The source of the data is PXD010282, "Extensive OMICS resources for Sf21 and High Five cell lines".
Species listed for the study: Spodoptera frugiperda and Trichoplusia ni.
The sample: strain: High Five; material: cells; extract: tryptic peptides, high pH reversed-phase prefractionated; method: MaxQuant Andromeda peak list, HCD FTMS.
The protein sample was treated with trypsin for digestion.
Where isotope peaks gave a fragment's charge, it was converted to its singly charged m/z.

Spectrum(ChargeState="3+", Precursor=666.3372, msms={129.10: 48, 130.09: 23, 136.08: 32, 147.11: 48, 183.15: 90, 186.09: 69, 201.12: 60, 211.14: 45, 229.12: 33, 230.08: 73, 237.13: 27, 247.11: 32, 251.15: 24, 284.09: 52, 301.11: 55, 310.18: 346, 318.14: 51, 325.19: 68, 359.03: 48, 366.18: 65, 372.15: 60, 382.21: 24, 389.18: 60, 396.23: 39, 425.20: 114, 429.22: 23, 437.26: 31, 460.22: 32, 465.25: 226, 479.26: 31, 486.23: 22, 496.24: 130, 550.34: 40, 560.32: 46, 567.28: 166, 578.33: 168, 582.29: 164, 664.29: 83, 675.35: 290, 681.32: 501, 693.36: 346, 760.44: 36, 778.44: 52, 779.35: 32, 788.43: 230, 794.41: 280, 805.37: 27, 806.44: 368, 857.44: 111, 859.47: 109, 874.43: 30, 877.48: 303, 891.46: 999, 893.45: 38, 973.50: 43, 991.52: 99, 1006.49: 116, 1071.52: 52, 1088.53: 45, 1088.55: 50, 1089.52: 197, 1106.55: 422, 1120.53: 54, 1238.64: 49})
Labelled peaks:
y1 147.11
y2 310.18
y3 425.20
y4 496.24
y5 567.28
y6 681.32
y7 794.41
y8 891.46
y9 1006.49
y10 1120.53
b2 229.12
b4 465.25
b5 578.33
b6 693.36
b7 806.44
b8 877.48
b9 991.52
b10 1106.55
y1-H2O 129.10
y1-NH3 130.09
y6-NH3 664.29
y8-NH3 874.43
b5-H2O 560.32
b6-H2O 675.35
b7-H2O 788.43
b8-H2O 859.47
b9-H2O 973.50
b10-H2O 1088.53
b10-NH3 1089.52
a2 201.12
a5 550.34
a7 778.44
int PL-CO 183.15
int AN 186.09
int PL 211.14
int ND 230.08
int VH 237.13
int HI 251.15
int AND 301.11
int PLN 325.19
int HID 366.18
int NAAD 372.15
int PLNA 396.23
int HIDI 479.26
int PLNAAD 582.29
Y immonium 136.08
Call: EVVHIDIANDPLNAADYK
Confidence: 0.99
Molecular formula: C88H137N23O30; Theoretical neutral mass: 1995.9902 Da; Mass error: -0.2 ppm; Intensity explained: 90%; Cleavages seen: 15 of 17; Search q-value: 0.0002; Protein match: Phosphatidylinositol transfer protein alpha isoform (LOC113494437, A0A7E5VJR5); Location: 143-160; Protein's organism: Trichoplusia ni